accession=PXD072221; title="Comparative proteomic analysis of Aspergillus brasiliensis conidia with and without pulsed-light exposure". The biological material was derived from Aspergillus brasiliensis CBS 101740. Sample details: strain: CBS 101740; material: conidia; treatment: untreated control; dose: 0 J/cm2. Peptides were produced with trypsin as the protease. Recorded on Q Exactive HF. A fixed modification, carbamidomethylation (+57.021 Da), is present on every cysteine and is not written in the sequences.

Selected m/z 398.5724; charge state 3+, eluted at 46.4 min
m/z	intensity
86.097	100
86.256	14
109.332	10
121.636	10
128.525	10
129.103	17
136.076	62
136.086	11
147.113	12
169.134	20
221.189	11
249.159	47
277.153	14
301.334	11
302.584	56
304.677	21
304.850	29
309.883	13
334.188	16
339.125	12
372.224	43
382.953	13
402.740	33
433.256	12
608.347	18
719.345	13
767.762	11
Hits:
- IYLPVHVPGAK (99%)
Modifications: none; Elemental formula: C58H92N14O13; Bonds covered: 5 of 10; Species: Aspergillus brasiliensis; Measured neutral mass: 1192.695 Da; Order taken from the database: I1-Y2, P4-V5, H6-V7, P8-A10
Matched peaks: 147.11: y_1; 372.22: y_4; 608.35: y_6; 304.68: y_6(2+); 402.74: y_8(2+); 277.15: b_2; 129.10: y_1-H2O; 249.16: a_2; 334.19: PVH internal; 433.26: PVHV internal; 86.10: L/I immonium; 136.08: Y immonium